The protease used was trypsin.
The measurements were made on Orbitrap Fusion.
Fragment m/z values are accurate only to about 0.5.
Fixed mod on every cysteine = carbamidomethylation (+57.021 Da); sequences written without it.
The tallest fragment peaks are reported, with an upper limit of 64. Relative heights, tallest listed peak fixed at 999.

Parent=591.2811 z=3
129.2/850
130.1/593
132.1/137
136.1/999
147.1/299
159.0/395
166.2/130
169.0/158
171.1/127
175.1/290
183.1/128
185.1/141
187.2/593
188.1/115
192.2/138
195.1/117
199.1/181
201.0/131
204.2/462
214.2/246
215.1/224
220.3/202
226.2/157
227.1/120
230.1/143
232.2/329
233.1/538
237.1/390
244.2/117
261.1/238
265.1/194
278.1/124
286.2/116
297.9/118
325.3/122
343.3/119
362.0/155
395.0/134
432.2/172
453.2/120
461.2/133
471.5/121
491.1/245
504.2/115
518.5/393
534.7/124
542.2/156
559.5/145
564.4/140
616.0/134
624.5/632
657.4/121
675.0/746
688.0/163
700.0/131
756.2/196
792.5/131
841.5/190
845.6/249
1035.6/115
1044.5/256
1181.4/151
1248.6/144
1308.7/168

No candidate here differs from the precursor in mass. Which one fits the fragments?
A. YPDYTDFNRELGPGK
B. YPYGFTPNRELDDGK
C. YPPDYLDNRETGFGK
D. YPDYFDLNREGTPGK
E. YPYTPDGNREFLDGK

Choose E, YPYTPDGNREFLDGK. Totals of matched b and y ions: 5 for A, 5 for B, 4 for C, 6 for D and 9 for E.

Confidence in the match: near certain
Fragment annotation: imm. Y at 136.1; y1-H2O at 129.2; y12++ at 675.0; y11++ at 624.5; y2-NH3 at 187.2; a2 at 233.1; y2 at 204.2; y9++ at 518.5; y1 at 147.1; b2 at 261.1; y4 at 432.2; y9 at 1035.6